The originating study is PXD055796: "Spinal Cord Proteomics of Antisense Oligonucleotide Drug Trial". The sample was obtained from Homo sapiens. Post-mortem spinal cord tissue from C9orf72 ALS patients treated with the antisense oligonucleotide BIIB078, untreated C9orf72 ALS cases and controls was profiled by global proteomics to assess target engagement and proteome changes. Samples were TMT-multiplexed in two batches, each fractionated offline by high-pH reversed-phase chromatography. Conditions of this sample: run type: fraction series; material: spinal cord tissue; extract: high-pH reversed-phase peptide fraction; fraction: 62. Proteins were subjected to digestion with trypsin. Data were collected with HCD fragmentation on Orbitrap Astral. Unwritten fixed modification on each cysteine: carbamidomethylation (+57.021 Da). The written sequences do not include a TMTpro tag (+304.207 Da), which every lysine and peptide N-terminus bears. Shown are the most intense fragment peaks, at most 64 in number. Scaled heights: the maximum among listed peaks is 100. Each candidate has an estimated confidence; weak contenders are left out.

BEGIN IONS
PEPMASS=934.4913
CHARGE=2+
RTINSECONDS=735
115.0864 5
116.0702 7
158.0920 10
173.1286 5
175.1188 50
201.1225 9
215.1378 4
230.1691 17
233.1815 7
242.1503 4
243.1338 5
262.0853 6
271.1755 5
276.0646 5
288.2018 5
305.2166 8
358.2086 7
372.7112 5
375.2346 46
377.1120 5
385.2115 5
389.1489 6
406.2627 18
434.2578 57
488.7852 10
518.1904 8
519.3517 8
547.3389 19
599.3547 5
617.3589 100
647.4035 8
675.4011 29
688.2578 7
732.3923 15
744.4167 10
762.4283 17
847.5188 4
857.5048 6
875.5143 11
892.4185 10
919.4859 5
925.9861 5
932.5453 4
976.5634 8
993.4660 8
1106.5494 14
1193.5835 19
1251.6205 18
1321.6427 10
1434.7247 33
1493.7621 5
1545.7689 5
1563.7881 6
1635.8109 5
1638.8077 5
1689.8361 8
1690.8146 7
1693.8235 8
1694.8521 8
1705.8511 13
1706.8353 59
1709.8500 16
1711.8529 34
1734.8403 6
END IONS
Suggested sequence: Q(deam)LQSLTCDLESLR, 0.99
Modifications: deamidation on Q1; Elemental formula: C72[13C]7H135N19[15N]2O28S; Bonds covered: 11 of 12; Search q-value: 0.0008; From protein: Glial fibrillary acidic protein (GFAP, P14136); Organism: Homo sapiens; Measured neutral mass: 1866.968 Da; Residues the ladder does not order: L9-E10
Annotation: [(158.0920, "y1-NH3"), (173.1286, "internal SL-CO"), (175.1188, "y1"), (201.1225, "internal SL"), (215.1378, "internal LT"), (242.1503, "internal LQ"), (243.1338, "internal LE"), (262.0853, "internal TC"), (271.1755, "y2-NH3"), (276.0646, "internal CD"), (288.2018, "y2"), (305.2166, "cleaved tag"), (358.2086, "y3-NH3"), (375.2346, "y3"), (377.1120, "internal TCD"), (389.1489, "internal CDL"), (406.2627, "a1"), (434.2578, "b1"), (518.1904, "internal CDLE"), (547.3389, "b2"), (599.3547, "y5-H2O"), (617.3589, "y5"), (647.4035, "a3"), (675.4011, "b3"), (732.3923, "y6"), (744.4167, "b4-H2O"), (762.4283, "b4"), (847.5188, "a5"), (857.5048, "b5-H2O"), (875.5143, "b5"), (892.4185, "y7"), (925.9861, "prec-NH3++"), (976.5634, "b6"), (993.4660, "y8"), (1106.5494, "y9"), (1193.5835, "y10"), (1251.6205, "b8"), (1321.6427, "y11"), (1434.7247, "y12")]